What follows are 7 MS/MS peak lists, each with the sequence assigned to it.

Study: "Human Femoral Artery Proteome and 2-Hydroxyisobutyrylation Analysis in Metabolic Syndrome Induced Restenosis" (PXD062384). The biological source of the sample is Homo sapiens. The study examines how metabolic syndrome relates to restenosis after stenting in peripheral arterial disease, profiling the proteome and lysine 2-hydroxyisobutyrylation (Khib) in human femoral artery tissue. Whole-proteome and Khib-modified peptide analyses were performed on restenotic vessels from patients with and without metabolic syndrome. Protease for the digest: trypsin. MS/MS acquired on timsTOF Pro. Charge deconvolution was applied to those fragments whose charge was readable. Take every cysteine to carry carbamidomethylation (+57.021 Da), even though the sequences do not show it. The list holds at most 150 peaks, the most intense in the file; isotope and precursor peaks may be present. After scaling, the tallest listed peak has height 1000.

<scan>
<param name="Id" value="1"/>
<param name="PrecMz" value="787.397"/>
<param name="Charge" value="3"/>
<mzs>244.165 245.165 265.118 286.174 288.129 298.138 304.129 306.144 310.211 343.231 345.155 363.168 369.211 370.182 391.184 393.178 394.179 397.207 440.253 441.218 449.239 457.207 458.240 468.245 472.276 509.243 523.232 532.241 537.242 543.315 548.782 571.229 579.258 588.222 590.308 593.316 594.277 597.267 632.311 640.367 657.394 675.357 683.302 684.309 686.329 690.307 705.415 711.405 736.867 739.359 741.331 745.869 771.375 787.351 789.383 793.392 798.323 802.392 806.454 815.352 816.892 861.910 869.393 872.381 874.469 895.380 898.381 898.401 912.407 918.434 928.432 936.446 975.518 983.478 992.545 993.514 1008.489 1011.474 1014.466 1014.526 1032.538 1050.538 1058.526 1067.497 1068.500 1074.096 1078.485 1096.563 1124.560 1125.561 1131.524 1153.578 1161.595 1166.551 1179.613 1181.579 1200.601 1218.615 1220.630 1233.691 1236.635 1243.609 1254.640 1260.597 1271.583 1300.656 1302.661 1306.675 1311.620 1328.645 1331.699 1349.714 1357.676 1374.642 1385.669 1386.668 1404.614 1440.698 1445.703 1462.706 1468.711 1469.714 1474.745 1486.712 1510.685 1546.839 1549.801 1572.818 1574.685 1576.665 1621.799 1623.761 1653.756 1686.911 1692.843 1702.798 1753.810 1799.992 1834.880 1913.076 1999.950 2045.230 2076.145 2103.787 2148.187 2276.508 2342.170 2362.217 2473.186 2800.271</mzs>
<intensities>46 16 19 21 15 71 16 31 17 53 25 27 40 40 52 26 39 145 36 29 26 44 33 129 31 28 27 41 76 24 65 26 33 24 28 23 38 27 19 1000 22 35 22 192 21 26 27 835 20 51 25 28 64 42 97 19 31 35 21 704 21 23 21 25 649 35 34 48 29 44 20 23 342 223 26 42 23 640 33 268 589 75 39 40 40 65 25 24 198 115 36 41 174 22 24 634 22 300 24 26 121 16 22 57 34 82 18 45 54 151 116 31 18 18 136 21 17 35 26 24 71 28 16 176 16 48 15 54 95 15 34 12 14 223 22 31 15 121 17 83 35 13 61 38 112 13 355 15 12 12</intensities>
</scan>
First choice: LNDGHFMPVLGFGTYAPAEVPK
Match probability: 99%
Share of listed intensity explained: 69% | Bonds covered: 16 of 21
Peaks accounted for:
244.165 y2
245.165 y2 M+1
265.118 internal TY
298.138 internal PAE
306.144 internal FGT
310.211 internal PVL
343.231 y3
363.168 internal GFGT
393.178 internal GTYA
397.207 internal PAEV
472.276 y4
537.242 b5
543.315 y5
590.308 y11^2
640.367 y6
675.357 y13^2
684.309 b6
711.405 y7
798.323 b7-17
815.352 b7
874.469 y8
895.380 b8-17
912.407 b8
936.446 b18-17^2
975.518 y9
983.478 a9
1011.474 b9
1014.526 y10-18
1032.538 y10
1058.526 y20-17^2
1096.563 a10
1124.560 b10
1125.561 b10 M+1
1153.578 a11
1161.595 y11-18
1179.613 y11
1181.579 b11
1218.615 y12-18
1236.635 y12
1300.656 a12
1311.620 b12-17
1328.645 b12
1331.699 y13-18
1349.714 y13
1357.676 a13
1385.669 b13
1386.668 b13 M+1
1468.711 b14-18
1469.714 b14-18 M+1
1486.712 b14
1702.798 b16-18
1999.950 b19-18

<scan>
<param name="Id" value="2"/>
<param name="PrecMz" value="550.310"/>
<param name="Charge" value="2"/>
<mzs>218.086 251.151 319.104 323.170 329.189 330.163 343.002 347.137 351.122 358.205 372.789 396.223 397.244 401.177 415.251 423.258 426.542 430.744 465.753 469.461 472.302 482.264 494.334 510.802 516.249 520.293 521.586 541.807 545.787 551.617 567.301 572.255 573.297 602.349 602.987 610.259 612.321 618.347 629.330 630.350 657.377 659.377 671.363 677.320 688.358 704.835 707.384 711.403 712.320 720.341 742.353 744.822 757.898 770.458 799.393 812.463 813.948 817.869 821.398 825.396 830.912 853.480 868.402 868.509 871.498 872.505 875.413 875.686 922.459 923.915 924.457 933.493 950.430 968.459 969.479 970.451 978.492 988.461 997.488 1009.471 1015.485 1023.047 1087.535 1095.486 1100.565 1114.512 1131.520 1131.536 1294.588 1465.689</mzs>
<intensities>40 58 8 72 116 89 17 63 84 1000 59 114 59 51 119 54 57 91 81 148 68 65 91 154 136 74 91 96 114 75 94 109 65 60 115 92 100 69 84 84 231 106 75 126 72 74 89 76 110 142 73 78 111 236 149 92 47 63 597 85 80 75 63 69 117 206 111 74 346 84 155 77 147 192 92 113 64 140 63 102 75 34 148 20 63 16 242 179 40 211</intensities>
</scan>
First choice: LDTLWIPNK
Match probability: 95%
Share of listed intensity explained: 20% | Bonds covered: 5 of 8
Peaks accounted for:
329.189 y5^2
330.163 b3
358.205 y3
541.807 precursor-17^2
629.330 b5
657.377 y5
770.458 y6
853.480 y7-18
871.498 y7

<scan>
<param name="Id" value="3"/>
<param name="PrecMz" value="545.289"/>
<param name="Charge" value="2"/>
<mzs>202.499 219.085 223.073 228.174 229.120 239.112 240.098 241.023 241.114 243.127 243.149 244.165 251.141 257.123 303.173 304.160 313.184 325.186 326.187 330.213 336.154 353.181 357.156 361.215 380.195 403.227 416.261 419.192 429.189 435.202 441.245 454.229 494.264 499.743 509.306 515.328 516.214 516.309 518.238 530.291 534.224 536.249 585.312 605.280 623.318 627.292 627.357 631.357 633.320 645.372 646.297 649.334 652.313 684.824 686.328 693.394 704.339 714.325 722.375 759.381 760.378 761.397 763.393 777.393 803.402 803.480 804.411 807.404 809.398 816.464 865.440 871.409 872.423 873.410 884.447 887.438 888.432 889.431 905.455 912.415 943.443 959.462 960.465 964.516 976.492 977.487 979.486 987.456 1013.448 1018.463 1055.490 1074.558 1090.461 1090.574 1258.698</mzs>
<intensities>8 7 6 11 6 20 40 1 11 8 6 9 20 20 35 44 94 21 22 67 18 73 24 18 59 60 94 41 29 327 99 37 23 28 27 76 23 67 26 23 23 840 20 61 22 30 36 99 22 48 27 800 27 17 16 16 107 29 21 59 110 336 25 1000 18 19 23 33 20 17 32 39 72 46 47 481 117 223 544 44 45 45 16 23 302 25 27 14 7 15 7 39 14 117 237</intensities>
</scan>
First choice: LAQQLTMER
Match probability: 99%
Share of listed intensity explained: 59% | Bonds covered: 7 of 8
Peaks accounted for:
257.123 internal QQ
304.160 y2
313.184 b3
380.195 y6-18^2
435.202 y3
441.245 b4
518.238 y4-18
536.249 y4
649.334 y5
759.381 y6-18
777.393 y6
887.438 y7-18
905.455 y7
959.462 y8-17
960.465 y8-17 M+1
976.492 y8
977.487 y8 M+1

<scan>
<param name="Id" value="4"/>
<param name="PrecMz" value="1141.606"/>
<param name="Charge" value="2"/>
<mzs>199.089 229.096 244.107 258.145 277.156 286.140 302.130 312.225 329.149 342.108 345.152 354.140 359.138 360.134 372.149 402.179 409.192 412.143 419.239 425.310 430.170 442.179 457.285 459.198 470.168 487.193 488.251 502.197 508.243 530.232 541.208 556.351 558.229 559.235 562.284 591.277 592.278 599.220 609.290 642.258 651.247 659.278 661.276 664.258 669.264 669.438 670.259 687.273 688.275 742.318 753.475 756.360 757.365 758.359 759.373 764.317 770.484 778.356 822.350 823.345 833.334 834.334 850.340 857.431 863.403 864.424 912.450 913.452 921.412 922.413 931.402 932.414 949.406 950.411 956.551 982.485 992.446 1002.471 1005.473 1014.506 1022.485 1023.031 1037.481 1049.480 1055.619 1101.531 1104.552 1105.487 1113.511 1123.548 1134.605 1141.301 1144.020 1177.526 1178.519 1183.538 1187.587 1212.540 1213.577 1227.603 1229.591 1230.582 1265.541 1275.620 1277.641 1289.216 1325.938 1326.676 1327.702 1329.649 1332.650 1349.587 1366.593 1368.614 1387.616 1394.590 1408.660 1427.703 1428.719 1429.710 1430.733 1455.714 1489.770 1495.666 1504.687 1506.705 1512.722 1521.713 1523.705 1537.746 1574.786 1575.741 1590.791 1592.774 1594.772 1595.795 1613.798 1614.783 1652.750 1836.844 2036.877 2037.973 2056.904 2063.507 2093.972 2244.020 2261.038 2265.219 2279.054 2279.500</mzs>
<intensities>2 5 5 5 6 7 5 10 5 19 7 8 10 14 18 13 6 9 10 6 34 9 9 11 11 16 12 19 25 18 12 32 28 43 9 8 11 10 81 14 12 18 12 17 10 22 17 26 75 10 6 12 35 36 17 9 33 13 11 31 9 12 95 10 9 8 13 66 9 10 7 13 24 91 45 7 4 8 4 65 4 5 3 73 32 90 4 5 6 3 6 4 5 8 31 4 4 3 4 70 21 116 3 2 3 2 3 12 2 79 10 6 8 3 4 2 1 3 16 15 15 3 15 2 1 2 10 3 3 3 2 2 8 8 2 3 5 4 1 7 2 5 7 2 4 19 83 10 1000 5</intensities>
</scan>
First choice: IVVLMLTGEVPEQQLEEAQR
Match probability: 90%
Share of listed intensity explained: 8% | Bonds covered: 8 of 19
Peaks accounted for:
312.225 b3
425.310 b4
556.351 b5
669.438 b6
770.484 b7
956.551 b9
1055.619 b10
1113.511 y9-17
1227.603 y10
1326.676 y11
1455.714 y12
1512.722 y13
1595.795 y14-18
1613.798 y14

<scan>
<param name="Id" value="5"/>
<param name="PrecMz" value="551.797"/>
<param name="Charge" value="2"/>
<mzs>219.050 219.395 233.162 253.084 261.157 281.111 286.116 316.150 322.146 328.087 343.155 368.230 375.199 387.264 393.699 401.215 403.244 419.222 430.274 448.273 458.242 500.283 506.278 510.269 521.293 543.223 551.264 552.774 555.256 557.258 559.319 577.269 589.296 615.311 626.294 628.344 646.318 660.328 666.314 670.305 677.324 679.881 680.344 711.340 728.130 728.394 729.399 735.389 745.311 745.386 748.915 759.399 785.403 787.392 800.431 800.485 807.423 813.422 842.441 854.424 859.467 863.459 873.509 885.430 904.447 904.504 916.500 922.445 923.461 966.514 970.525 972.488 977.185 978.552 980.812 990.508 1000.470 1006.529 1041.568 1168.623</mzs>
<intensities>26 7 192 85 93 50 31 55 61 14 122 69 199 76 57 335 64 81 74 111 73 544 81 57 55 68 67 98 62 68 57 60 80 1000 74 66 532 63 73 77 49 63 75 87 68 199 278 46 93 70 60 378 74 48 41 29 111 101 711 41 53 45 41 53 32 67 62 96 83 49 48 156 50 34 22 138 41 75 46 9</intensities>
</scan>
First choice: LFNLDVPER
Match probability: 99%
Share of listed intensity explained: 39% | Bonds covered: 5 of 8
Peaks accounted for:
233.162 a2
261.157 b2
375.199 b3
401.215 y3
500.283 y4
615.311 y5
728.394 y6
842.441 y7
972.488 y8-17

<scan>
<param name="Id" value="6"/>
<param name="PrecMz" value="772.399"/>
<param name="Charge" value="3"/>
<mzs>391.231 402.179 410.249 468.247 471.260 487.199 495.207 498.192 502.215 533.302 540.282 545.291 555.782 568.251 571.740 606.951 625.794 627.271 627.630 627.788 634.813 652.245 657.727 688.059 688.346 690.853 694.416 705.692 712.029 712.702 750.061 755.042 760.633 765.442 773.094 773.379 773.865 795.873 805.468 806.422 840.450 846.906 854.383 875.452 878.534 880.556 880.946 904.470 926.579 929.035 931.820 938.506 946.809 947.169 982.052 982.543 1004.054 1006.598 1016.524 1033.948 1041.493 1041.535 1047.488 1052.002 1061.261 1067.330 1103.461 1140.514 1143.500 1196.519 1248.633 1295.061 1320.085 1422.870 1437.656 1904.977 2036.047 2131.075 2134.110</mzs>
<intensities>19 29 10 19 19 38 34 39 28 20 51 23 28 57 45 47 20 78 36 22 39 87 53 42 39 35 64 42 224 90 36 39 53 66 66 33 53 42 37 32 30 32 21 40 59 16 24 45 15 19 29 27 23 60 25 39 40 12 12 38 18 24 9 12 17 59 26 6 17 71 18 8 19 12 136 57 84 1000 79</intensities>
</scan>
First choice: ALPEGACHLSCLQIASFLLSK
Match probability: 90%
Share of listed intensity explained: 36% | Bonds covered: 8 of 20
Peaks accounted for:
402.179 internal CLQ
468.247 b5
694.416 y6
878.534 y8
1006.598 y9
1041.535 b19^2
1196.519 b11
1437.656 b13
1904.977 y17
2131.075 y19

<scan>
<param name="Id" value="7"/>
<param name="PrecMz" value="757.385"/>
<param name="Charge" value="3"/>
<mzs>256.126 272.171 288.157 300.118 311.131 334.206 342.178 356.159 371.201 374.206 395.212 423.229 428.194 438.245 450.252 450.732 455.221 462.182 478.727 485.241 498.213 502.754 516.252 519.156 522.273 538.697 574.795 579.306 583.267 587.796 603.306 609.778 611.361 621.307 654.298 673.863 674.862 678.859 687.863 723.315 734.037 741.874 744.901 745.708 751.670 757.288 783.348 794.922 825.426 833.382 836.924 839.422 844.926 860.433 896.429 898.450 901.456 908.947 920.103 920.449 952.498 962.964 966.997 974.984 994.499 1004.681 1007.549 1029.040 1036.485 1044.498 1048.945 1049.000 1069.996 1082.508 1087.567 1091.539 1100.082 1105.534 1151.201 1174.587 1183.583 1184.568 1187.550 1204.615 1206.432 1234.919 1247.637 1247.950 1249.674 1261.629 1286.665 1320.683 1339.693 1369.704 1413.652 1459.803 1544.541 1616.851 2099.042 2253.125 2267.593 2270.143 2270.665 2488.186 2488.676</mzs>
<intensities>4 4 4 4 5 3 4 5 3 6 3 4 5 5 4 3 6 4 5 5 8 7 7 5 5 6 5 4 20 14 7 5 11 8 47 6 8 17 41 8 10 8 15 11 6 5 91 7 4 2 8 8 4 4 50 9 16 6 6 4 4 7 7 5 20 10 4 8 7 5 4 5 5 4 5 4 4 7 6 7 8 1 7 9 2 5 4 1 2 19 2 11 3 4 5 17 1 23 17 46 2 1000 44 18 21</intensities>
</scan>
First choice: AVGNLRKCSTSSLLEACTFR
Match probability: 90%
Share of listed intensity explained: 69% | Bonds covered: 12 of 19
Peaks accounted for:
288.157 internal SSL
342.178 b4
423.229 y3
450.252 b8^2
485.241 b9-17^2
583.267 y4
587.796 b11^2
611.361 b6
654.298 y5
678.859 b13-18^2
687.863 b13^2
783.348 y6
896.429 y7
974.984 b18^2
1087.567 b10
1091.539 y19-17^2
1174.587 b11
1183.583 y10
1261.629 b12
1616.851 b15
2270.143 precursor